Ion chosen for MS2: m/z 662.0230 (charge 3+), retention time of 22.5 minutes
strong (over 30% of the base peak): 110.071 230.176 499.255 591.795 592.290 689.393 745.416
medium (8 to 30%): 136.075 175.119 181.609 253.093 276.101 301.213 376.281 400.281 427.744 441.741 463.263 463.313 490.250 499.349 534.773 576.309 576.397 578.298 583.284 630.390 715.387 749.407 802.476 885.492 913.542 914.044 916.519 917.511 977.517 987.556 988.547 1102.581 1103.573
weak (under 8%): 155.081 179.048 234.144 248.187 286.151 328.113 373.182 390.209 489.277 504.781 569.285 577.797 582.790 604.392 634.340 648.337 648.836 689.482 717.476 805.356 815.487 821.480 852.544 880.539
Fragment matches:
110.071	imm H
175.119	y1
253.093	DH internal
286.151	y2-NH3
301.213	b1
373.182	y3-NH3
390.209	y3
400.281	b2
441.741	b6²⁺
489.277	y4
490.250	b7-H2O²⁺
499.255	b7²⁺
499.349	b3
534.773	b8²⁺
576.309	y5
582.790	b9-H2O²⁺
583.284	b9-NH3²⁺
591.795	b9²⁺
630.390	b4
648.337	b10²⁺
648.836	b10²⁺ isotope
689.393	y6
745.416	b5
802.476	y7
916.519	y8
987.556	y9
1102.581	y10
Suggested sequence: [TMT6plex]-AVVMDHDANIISVSQR - 0.99
PTMs: a TMT 6/10/11-plex tag on the N-terminus | Molecular formula: C81[13C]4H143N24[15N]O27S | Precursor mass error: +3.1 ppm | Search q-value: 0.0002 | Taxon: Escherichia coli | Order not fixed by the main ion series: S14-Q15

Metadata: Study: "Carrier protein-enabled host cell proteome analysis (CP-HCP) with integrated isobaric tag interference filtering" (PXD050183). The sample was obtained from Escherichia coli. Recorded for this sample: strain: DH5-alpha; material: cell lysate digest; medium: LB broth. Protease: trypsin. Spectra were recorded on Orbitrap Fusion using HCD fragmentation.